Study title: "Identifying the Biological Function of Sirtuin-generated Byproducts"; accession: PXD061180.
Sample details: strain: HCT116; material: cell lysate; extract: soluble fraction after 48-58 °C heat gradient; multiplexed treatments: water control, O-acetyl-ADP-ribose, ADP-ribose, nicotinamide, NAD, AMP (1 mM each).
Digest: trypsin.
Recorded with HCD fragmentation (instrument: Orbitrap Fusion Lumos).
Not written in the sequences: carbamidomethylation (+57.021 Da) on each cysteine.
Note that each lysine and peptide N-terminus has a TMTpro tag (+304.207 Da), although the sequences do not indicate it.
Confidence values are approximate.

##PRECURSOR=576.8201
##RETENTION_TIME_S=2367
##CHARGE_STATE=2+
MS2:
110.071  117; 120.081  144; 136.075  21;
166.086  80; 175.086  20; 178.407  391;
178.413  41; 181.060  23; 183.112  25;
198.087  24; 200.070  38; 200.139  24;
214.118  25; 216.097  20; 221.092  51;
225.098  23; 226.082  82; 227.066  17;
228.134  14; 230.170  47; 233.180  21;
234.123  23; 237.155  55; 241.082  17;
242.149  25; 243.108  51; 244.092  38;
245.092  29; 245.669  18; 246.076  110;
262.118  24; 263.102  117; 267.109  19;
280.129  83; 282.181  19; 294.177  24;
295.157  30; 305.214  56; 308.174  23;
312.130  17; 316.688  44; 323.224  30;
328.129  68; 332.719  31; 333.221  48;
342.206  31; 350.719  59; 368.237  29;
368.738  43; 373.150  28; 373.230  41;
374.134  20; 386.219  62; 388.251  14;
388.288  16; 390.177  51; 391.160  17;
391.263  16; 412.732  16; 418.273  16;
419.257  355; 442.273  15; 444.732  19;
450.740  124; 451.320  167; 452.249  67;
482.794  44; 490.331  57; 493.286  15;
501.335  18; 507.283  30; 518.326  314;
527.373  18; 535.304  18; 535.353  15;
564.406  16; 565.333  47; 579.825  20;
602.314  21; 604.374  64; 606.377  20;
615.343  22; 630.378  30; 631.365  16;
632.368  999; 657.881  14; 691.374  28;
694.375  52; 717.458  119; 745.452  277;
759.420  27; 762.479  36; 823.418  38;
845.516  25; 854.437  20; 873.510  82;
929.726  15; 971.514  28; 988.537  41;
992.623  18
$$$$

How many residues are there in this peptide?
Its length is 7 residues.

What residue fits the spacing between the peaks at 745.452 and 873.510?
They sit 128.058 apart, and that matches glutamine (Q) (residue mass 128.059).

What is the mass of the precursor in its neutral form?
1151.626 Da; that is (m/z − 1.00728) times 2.

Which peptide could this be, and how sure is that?
NVNIQNF, probability 99%

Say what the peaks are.
* 120.081 = F immonium
* 166.086 = y1
* 200.139 = NI-CO internal
* 214.118 = VN internal
* 228.134 = NI internal
* 242.149 = IQ internal
* 243.108 = QN internal
* 262.118 = y2-H2O
* 263.102 = y2-NH3
* 280.129 = y2
* 305.214 = intact tag
* 390.177 = y3-H2O
* 391.160 = y3-NH3
* 391.263 = a1
* 419.257 = b1
* 490.331 = a2
* 518.326 = b2
* 604.374 = a3
* 615.343 = b3-NH3
* 632.368 = b3
* 717.458 = a4
* 745.452 = b4
* 845.516 = a5
* 873.510 = b5

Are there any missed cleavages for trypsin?
No, none.

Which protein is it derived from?
Alpha-actinin-1 (ACTN1, P12814), residues 163 to 169; it is shared, with other genes numbering 1.

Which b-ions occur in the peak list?
b1, b2, b3, b4 and b5.